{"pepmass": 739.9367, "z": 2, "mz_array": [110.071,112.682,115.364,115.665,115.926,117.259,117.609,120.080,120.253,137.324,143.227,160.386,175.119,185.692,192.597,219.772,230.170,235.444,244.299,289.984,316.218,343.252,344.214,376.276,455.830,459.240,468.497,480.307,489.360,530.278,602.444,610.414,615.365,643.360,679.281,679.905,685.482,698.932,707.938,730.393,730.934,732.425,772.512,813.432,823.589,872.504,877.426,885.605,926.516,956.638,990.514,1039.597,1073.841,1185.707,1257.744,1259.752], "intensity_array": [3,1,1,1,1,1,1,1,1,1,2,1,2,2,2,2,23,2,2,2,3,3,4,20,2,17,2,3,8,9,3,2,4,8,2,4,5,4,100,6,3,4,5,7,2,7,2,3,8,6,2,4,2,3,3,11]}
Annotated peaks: 707.938 = precursor-CH4SO++, 230.170 = whole tag, 376.276 = y(1), 459.240 = b(2), 530.278 = b(3), 643.360 = b(4), 489.360 = y(2), 926.516 = b(7)-CH4SO, 813.432 = b(6)-CH4SO, 730.393 = b(5), 956.638 = y(7)-CH4SO, 772.512 = y(5)-CH4SO, 685.482 = y(4)-CH4SO, 1039.597 = b(8)-CH4SO, 615.365 = a(4), 344.214 = b(1), 316.218 = a(1), 602.444 = y(3), 730.934 = precursor-H2O++, 990.514 = b(7), 877.426 = b(6)
Top hit: (tmt)-NDALSM(ox)IIK(tmt) (0.99)
Precursor error: +0.6 ppm; Cleavages seen: 8 of 8; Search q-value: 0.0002; Measured neutral mass: 1477.859 Da; Order not shown by the fragments: none

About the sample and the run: The sample was prepared from Canis lupus familiaris. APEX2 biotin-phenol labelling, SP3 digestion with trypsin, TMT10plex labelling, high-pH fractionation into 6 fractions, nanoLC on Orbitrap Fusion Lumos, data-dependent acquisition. Enzyme: trypsin. Acquisition instrument: Orbitrap Fusion Lumos.